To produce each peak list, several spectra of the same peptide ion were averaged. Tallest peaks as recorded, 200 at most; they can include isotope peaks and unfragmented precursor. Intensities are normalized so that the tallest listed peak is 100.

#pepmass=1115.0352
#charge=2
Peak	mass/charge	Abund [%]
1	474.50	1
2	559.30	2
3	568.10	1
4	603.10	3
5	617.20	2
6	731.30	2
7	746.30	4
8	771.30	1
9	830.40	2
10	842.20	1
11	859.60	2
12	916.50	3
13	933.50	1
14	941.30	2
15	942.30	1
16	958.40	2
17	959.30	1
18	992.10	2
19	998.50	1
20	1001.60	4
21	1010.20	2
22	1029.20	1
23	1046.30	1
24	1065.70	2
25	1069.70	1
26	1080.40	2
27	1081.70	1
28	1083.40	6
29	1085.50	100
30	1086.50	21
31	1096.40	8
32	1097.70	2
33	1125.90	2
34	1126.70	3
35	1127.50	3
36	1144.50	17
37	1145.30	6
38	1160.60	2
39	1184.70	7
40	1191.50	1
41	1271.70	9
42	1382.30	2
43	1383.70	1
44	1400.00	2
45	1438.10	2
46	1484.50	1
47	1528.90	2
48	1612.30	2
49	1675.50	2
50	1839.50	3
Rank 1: VQYYM[+15.9949]EQSVPELEDLLEK
Reliability: 0.99
Modifications: oxidation on M5; Monoisotopic mass: 2228.0559 Da; From protein: U3 small nucleolar RNA-associated protein 6 (utp6, O60188); Residues: 5-22
Assigned peaks: y6 at 746.30, b7 at 958.40, b7 13C at 959.30, y16^2 at 1001.60, y17^2 at 1065.70, y9 at 1085.50, y9 13C at 1086.50, b9-H2O at 1126.70, b9-NH3 at 1127.50, b9 at 1144.50, b9 13C at 1145.30, y10 at 1184.70, y11 at 1271.70, y13 at 1528.90

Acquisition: Sample: Schizosaccharomyces pombe. Fragmentation technique: CID. Fragment m/z values are accurate only to about 0.5.